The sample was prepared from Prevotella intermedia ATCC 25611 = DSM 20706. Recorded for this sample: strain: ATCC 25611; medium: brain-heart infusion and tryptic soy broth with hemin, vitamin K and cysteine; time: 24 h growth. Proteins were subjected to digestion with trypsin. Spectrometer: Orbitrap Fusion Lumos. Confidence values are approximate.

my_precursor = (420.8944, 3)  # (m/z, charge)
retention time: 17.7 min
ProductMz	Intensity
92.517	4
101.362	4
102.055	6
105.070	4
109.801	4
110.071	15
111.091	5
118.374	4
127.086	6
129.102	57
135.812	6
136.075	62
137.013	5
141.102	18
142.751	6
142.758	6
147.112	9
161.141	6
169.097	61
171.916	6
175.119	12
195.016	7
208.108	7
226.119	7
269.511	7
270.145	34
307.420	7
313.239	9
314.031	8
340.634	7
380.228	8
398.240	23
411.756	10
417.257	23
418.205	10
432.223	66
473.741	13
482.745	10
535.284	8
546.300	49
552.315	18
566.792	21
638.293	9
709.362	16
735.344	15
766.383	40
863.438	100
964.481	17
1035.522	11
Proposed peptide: KPATPGYENRK (high)
Modifications: none | Molecular formula: C55H89N17O17 | Share of listed intensity explained: 77% | Bonds covered: 9 of 10 | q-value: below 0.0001 | Measured neutral mass: 1259.661 Da
What each peak is: 102.055 = immonium E; 129.102 = y1-H2O; 136.075 = immonium Y; 141.102 = int PA-CO; 147.112 = y1; 169.097 = int PA; 270.145 = int PAT; 380.228 = b4-H2O; 398.240 = b4; 417.257 = y3; 432.223 = y7^2+; 473.741 = y8-H2O^2+; 482.745 = y8^2+; 535.284 = b6-NH3; 546.300 = y4; 552.315 = b6; 566.792 = y10^2+; 709.362 = y5; 766.383 = y6; 863.438 = y7; 964.481 = y8; 1035.522 = y9